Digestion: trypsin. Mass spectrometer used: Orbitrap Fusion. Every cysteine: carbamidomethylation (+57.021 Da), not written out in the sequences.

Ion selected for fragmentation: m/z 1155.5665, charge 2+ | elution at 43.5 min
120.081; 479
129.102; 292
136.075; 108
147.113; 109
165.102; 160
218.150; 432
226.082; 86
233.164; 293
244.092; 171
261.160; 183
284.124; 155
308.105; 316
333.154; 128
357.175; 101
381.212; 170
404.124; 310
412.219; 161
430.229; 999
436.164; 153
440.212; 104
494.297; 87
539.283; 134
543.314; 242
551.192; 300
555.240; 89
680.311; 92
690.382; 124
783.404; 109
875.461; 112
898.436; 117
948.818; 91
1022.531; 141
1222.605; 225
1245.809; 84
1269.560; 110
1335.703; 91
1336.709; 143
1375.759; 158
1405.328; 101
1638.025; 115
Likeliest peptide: LFENQDDLLAEFGQFLPDAK, 99%
Formula: C106H156N24O34
Monoisotopic mass: 2309.1216 Da
Intensity explained: 60%
Bond coverage: 10 of 19
Residues the ladder does not order: L1-F2, E3-L8, A10-E11, G13-Q14, P17-D18
Fragment matches: 120.081 (immonium F), 129.102 (y1-H2O), 147.113 (y1), 218.150 (y2), 226.082 (internal-EN-H2O), 233.164 (a2), 244.092 (internal-EN), 261.160 (b2), 284.124 (internal-PDA), 333.154 (internal-FGQ), 412.219 (y4-H2O), 430.229 (y4), 543.314 (y5), 690.382 (y6), 875.461 (y8), 1022.531 (y9), 1222.605 (y11), 1335.703 (y12), 1336.709 (y12 M+1)